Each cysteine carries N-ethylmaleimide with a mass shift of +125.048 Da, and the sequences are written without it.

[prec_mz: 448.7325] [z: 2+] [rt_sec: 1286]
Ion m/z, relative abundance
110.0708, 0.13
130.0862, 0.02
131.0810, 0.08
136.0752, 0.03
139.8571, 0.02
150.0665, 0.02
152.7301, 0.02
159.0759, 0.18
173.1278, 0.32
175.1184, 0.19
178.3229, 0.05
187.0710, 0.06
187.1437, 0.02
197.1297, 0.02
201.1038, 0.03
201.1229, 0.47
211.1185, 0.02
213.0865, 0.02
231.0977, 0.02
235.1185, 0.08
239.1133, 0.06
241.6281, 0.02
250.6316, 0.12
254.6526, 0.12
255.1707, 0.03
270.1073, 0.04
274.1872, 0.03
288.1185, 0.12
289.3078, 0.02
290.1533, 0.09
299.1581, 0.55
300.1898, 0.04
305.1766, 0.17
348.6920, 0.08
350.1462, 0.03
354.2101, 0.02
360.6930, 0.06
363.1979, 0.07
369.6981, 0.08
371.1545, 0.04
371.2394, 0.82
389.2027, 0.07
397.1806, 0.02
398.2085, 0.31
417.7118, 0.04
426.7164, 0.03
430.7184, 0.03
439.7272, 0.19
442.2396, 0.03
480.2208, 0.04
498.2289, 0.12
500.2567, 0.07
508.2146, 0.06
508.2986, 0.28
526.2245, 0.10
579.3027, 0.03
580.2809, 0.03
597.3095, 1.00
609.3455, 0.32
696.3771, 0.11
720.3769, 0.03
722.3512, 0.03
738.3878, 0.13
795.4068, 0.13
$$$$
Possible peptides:
1. TGETHPVR: high, 99%
PTMs: none | Mass error: -0.8 ppm | Share of listed intensity explained: 54% | Precursor neutral mass: 895.450 Da | Cleavage: one end was not made by the enzyme | Order not shown by the fragments: none
Assigned peaks: imm. H 110.0708, a2 131.0810, b2 159.0759, y1 175.1184, GE internal 187.0710, PV internal 197.1297, TH-CO internal 211.1185, ET-H2O internal 213.0865, ET internal 231.0977, HP internal 235.1185, TH internal 239.1133, y4 2+ 254.6526, b3-H2O 270.1073, y2 274.1872, b3 288.1185, y5 2+ 305.1766, y3-NH3 354.2101, y6-H2O 2+ 360.6930, y6 2+ 369.6981, b4-H2O 371.1545, y3 371.2394, y7-H2O 2+ 389.2027, y7 2+ 398.2085, precursor-H2O 2+ 439.7272, a5 498.2289, b5-H2O 508.2146, y4 508.2986, b5 526.2245, y5 609.3455, y6-H2O 720.3769, b7 722.3512, y6 738.3878, y7 795.4068

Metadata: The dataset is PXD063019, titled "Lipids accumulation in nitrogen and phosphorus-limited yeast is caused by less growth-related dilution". Species listed for the study: Yarrowia lipolytica and Rhodotorula toruloides. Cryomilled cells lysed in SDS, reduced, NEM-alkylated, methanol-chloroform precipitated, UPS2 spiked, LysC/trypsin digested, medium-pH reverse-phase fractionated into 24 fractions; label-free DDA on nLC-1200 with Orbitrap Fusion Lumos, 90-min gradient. Enzyme: trypsin. Fragmentation was done with HCD.